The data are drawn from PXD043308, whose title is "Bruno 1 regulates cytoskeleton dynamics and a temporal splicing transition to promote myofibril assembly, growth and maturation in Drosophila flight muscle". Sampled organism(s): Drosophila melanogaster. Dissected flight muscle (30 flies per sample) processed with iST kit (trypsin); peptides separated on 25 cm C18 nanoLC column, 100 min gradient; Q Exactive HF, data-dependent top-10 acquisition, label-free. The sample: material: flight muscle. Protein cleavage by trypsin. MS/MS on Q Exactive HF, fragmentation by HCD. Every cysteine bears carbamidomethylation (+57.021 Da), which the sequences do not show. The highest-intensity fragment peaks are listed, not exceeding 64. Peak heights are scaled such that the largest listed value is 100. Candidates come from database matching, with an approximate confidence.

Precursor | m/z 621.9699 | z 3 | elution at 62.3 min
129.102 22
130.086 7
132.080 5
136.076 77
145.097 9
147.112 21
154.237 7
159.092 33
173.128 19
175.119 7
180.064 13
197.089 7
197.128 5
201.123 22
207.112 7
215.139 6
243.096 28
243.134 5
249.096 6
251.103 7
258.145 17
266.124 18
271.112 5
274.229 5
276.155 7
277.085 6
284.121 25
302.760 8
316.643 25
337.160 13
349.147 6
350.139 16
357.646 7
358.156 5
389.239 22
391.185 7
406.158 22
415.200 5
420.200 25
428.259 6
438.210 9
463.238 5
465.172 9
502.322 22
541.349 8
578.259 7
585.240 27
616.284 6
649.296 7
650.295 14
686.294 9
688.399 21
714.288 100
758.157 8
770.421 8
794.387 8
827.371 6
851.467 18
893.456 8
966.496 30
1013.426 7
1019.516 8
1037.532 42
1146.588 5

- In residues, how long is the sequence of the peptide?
  Residues: 15.

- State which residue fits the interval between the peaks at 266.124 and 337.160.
  A difference of 71.036 is observed; it matches alanine (A), residue mass 71.037.

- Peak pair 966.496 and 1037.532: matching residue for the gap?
  The residue mass of alanine (A) is 71.037, which matches the gap of 71.036.

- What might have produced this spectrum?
  HQATM[Oxidation]ELADYWLLEK - near certain

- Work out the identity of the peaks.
  y1-H2O (129.102); y1-NH3 (130.086); immonium Y (136.076); y1 (147.112); immonium W (159.092); internal EL-CO (215.139); internal EL (243.134); b2-NH3 (249.096); y2-H2O (258.145); b2 (266.124); y2 (276.155); internal M[Oxidation]E (277.085); b5-H2O^2 (284.121); b3 (337.160); b6^2 (357.646); y3 (389.239); b4-H2O (420.200); b4 (438.210); y4 (502.322); internal DYWL (578.259); b5 (585.240); prec-NH3^3 (616.284); a6 (686.294); y5 (688.399); b6 (714.288); b7 (827.371); y6 (851.467); y7 (966.496); b9 (1013.426); y8-H2O (1019.516); y8 (1037.532)

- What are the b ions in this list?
  b2, b3, b4, b5, b6, b7 and b9.

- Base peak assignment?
  That peak, m/z 714.288, is b6: the first 6 residues (HQATME), charge 1+.

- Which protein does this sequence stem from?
  Large ribosomal subunit protein bL17m (mRpL17, Q9W0S6), residues 78 to 92.

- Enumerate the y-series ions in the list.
  y1, y2, y3, y4, y5, y6, y7 and y8.